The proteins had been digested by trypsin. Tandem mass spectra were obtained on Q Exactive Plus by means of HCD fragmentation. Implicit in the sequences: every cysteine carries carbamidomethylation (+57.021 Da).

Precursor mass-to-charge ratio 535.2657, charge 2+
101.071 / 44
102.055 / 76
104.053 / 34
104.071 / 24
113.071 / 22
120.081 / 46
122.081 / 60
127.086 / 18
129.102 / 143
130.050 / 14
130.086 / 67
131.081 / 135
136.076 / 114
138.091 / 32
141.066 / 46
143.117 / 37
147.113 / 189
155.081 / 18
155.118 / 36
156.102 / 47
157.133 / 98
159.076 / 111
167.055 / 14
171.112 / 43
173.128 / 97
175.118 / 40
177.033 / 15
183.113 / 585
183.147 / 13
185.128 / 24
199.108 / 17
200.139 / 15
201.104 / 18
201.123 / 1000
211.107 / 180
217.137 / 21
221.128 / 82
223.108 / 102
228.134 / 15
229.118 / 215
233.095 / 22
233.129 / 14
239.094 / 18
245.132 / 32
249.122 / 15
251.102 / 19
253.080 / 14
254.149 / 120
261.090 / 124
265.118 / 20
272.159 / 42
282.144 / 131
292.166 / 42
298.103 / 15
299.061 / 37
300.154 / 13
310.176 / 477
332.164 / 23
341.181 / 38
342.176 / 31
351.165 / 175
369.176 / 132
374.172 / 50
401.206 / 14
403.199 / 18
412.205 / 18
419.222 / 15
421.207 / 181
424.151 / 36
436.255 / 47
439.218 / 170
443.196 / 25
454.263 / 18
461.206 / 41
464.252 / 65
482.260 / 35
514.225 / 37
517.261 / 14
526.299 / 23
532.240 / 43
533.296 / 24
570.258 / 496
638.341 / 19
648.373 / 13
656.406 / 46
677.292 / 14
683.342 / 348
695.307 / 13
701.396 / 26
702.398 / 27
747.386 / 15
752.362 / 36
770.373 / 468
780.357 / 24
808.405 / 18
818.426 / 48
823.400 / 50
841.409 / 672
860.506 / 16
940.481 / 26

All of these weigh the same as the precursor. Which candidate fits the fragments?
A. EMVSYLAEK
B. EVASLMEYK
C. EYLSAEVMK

EVASLMEYK (B). Matched ions (b and y): 3 for A, 12 for B and 2 for C.

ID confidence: 0.99
Peak identities:
a(2)	201.123
y(7)	841.409
y(4)	570.258
y(2)	310.176
y(6)	770.373
y(5)	683.342
b(2)	229.118
y(1)	147.113
y(7)++	421.207
b(2)-H2O	211.107
y(3)	439.218
y(1)-H2O	129.102
AS-CO internal	131.081
b(4)-H2O	369.176
b(3)-H2O	282.144
ME internal	261.090
imm Y	136.076
AS internal	159.076
a(1)	102.055
y(1)-NH3	130.086
LME internal	374.172
y(7)-H2O	823.400
AS-H2O internal	141.066
VA internal	171.112
y(2)-H2O	292.166
a(3)	272.159
SLME internal	461.206
VA-CO internal	143.117
y(6)-H2O	752.362
MEY internal	424.151
b(5)-H2O	482.260
imm M	104.053
LM internal	245.132
y(5)++	342.176
y(8)	940.481
SLM internal	332.164
ME-CO internal	233.095
LM-CO internal	217.137
y(7)-H2O++	412.205
ASLM internal	403.199
b(3)	300.154